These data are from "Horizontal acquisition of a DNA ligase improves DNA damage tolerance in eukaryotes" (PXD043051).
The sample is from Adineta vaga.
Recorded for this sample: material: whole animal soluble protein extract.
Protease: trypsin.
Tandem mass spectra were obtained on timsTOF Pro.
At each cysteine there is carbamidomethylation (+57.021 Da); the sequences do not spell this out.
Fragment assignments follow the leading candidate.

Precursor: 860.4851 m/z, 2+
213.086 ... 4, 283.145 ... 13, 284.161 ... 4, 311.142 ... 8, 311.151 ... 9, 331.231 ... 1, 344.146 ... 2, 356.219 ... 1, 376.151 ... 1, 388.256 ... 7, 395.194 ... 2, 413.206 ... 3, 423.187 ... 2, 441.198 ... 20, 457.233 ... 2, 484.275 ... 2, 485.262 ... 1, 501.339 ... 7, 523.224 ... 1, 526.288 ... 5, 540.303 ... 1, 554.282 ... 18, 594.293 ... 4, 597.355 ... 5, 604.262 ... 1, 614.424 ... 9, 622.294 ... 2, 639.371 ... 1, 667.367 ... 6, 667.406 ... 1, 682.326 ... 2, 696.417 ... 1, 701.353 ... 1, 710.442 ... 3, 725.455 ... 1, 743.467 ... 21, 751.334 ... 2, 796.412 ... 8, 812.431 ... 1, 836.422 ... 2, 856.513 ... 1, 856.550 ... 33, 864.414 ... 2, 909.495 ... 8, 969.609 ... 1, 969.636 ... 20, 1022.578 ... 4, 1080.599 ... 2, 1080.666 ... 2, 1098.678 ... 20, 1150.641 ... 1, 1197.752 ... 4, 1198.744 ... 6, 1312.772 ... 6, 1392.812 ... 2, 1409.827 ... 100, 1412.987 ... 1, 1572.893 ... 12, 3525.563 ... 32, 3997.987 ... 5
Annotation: 213.09 int PD, 283.15 a2, 311.14 b2, 331.23 y3, 344.15 int DVE, 356.22 int EII, 376.15 int YPD, 388.26 y4, 441.20 int PDVE, 457.23 int DVEI, 485.26 int EIIE, 501.34 y5, 523.22 b4, 554.28 int PDVEI, 594.29 a5, 614.42 y6, 622.29 b5, 667.37 int PDVEII, 696.42 y13-H2O++, 725.46 y7-H2O, 743.47 y7, 751.33 b6, 836.42 a7, 856.55 y8, 864.41 b7, 969.64 y9, 1080.67 y10-H2O, 1098.68 y10, 1197.75 y11, 1312.77 y12, 1392.81 y13-NH3, 1409.83 y13, 1572.89 y14
Top candidate: FYPDVEIIEILGALK
ID confidence: 99%
Not ruled out: nothing close
Chemical formula: C83H130N16O23
Monoisotopic mass: 1718.9495 Da
Precursor mass error: +3.6 ppm
Bonds covered: 12 of 14
Order taken from the database: A13-K15